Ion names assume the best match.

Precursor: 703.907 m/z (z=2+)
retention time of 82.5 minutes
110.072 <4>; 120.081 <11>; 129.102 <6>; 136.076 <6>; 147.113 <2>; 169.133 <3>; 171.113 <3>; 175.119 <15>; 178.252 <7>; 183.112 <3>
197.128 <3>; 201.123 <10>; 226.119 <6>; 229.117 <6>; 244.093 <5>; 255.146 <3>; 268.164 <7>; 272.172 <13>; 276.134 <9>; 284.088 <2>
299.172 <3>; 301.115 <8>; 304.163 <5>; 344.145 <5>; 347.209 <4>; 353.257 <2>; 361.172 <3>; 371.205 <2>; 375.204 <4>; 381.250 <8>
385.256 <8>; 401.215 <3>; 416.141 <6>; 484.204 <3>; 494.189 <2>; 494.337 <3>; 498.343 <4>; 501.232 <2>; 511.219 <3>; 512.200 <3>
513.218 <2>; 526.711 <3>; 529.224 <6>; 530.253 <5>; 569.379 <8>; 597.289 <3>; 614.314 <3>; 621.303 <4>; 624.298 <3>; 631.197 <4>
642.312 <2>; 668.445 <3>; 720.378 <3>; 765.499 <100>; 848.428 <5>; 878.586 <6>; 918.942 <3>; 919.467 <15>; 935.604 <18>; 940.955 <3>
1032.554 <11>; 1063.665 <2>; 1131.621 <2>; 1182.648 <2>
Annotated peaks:
m/z 169.133: PV-CO internal
m/z 171.113: GL internal
m/z 175.119: y1
m/z 197.128: PV internal
m/z 201.123: a2
m/z 229.117: b2
m/z 244.093: DQ internal
m/z 255.146: y2-NH3
m/z 268.164: GLP internal
m/z 272.172: y2
m/z 299.172: QGL internal
m/z 301.115: DQG internal
m/z 344.145: b3
m/z 381.250: LPVA internal
m/z 385.256: y3
m/z 416.141: DDQG internal
m/z 494.337: PVAII internal
m/z 498.343: y4
m/z 501.232: a5
m/z 511.219: b5-H2O
m/z 512.200: b5-NH3
m/z 529.224: b5
m/z 569.379: y5
m/z 614.314: a6
m/z 624.298: b6-H2O
m/z 642.312: b6
m/z 668.445: y6
m/z 765.499: y7
m/z 878.586: y8
m/z 935.604: y9
m/z 1063.665: y10
Likeliest peptide: LDDQGLPVAIIPR, secure, 99%
Chemical formula: C63H107N17O19; Calculated monoisotopic mass: 1405.7929 Da; Intensity explained: 65%; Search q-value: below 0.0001; Neutral mass: 1405.799 Da; Order not fixed by the main ion series: L1-D2
Probable co-eluting peptide: AGFVIAQVTVMDR (2+, m/z 703.88): b3 276.134, b4 375.204, y5 621.303, y7 848.428, y8 919.467, y9 1032.554, y10 1131.621

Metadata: The sample was taken from Moorella thermoacetica ATCC 39073. The sample: strain: ATCC 39073. Proteolysis was carried out with trypsin. Setup: Orbitrap Fusion Lumos, HCD.